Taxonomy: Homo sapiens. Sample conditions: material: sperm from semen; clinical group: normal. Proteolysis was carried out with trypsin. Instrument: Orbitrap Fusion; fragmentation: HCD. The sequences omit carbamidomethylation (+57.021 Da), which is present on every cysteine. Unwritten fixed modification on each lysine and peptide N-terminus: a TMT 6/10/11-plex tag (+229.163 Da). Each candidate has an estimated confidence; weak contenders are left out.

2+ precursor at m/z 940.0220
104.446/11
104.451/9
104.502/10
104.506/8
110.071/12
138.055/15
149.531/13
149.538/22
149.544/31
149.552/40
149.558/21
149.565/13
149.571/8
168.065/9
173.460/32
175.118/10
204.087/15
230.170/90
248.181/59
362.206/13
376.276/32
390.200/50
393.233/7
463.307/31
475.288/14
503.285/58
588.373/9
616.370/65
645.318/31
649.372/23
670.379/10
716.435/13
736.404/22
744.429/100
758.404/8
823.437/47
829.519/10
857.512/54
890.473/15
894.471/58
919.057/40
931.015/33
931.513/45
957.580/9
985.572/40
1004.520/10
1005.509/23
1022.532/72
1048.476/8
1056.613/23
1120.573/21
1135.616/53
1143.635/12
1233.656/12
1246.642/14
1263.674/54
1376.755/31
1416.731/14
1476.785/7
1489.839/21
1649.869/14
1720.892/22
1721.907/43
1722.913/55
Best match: CLLQIQASSGESK, probability 99%
Mods: only the fixed ones
Formula: C74[13C]8H141N19[15N]2O26S
Backbone bonds with an ion: 11 of 12
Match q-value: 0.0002
Protein match: Mitochondrial carnitine/acylcarnitine carrier protein (SLC25A20, O43772)
Location: 136-148
Organism: Homo sapiens
Observed mass: 1878.029 Da
Order taken from the database: G10-E11
Explained peaks: {"744.43": "b4", "230.17": "cleaved tag", "1022.53": "y8", "616.37": "b3", "503.29": "b2", "894.47": "y7", "1263.67": "y10", "857.51": "b5", "1135.62": "y9", "390.20": "b1", "823.44": "y6", "931.51": "p-NH3^2", "985.57": "b6", "931.02": "p-H2O^2", "376.28": "y1", "1376.76": "y11", "463.31": "y2", "1056.61": "b7", "649.37": "y4", "1005.51": "y8-NH3", "736.40": "y5", "1489.84": "y12", "1416.73": "b11", "475.29": "a2", "1246.64": "y10-NH3", "716.44": "a4", "362.21": "a1", "1143.64": "b8", "829.52": "a5", "1004.52": "y8-H2O", "588.37": "a3", "957.58": "a6"}